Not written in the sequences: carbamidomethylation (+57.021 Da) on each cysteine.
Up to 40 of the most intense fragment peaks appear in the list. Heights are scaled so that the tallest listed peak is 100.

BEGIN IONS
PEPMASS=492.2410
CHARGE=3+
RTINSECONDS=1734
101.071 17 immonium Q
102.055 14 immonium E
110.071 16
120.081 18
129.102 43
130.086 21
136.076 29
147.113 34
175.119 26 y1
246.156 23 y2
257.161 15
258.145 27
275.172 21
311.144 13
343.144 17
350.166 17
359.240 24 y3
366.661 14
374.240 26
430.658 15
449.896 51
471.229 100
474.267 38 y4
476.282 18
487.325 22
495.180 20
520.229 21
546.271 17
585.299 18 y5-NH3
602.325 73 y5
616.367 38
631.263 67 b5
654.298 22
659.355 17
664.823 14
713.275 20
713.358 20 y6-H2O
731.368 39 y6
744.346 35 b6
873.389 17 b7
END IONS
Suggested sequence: (+43.01)-DRMGQLEQDIAR, about even

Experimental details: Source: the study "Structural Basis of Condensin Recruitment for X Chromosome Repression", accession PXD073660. Origin (species): Caenorhabditis elegans. The study asks how the C. elegans dosage compensation condensin IDC is recruited to the X chromosomes and identifies SDC-3 as an adaptor binding the DPY-27 elbow. Purified recombinant condensin IDC subcomplexes and SDC-3 fragments were cross-linked with BS3 and analysed by cross-linking mass spectrometry to support cryo-EM structural modelling. Recorded for this sample: treatment: BS3 cross-linking; dose: 0.5 mM BS3; extract: in-gel trypsin digest of cross-linked bands. Digested with trypsin. The mass spectrometer used for acquisition was Orbitrap Ascend.